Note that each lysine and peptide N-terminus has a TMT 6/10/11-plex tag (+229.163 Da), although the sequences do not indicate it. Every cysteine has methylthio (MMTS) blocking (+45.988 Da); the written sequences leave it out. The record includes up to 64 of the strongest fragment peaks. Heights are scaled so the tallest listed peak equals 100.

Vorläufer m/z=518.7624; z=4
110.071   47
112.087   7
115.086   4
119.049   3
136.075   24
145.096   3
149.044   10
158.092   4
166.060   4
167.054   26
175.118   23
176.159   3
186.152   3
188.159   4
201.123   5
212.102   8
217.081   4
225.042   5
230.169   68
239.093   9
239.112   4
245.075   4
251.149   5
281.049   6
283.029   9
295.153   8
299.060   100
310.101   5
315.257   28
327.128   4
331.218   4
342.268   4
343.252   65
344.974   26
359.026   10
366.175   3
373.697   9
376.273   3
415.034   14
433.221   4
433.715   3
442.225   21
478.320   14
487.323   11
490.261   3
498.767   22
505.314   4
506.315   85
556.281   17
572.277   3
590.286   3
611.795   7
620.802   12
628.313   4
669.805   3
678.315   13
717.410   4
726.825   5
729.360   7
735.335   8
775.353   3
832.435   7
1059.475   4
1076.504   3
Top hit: LYPNDEDIHTANERR
Probability correct: 99%
Alternative assignments: -
Chemical formula: C85[13C]4H139N26[15N]O30
Calculated monoisotopic mass: 2071.0286 Da
Cleavages seen: 11 of 14
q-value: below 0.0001
Protein: Argininosuccinate lyase (Asl, P20673)
Protein positions: 81-95
Neutral mass: 2071.020 Da
Explained peaks: 110.071 -> imm(H) | 112.087 -> imm(R-NH3) | 136.075 -> imm(Y) | 158.092 -> y1-NH3 | 175.118 -> y1 | 212.102 -> int(PN) | 217.081 -> int(DE-CO) | 230.169 -> intact tag | 239.112 -> int(HT) | 245.075 -> int(DE) | 251.149 -> int(IH) | 295.153 -> y7³⁺ | 315.257 -> a1 | 327.128 -> int(PND) | 331.218 -> y2 | 343.252 -> b1 | 366.175 -> int(DIH) | 373.697 -> y6²⁺ | 433.221 -> y7-H2O²⁺ | 433.715 -> y7-NH3²⁺ | 442.225 -> y7²⁺ | 478.320 -> a2 | 498.767 -> y8²⁺ | 506.315 -> b2 | 556.281 -> y9²⁺ | 611.795 -> y10-H2O²⁺ | 620.802 -> y10²⁺ | 628.313 -> y5-NH3 | 669.805 -> y11-NH3²⁺ | 678.315 -> y11²⁺ | 717.410 -> b4 | 726.825 -> y12-NH3²⁺ | 729.360 -> y6-NH3 | 735.335 -> y12²⁺ | 775.353 -> y13-NH3²⁺ | 832.435 -> b5 | 1059.475 -> b7-NH3 | 1076.504 -> b7

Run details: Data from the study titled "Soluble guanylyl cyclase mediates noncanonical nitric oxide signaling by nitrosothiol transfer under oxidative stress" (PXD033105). Species listed for the study: Mus musculus and Rattus norvegicus. Proteolysis: trypsin. The instrument used was Q Exactive HF.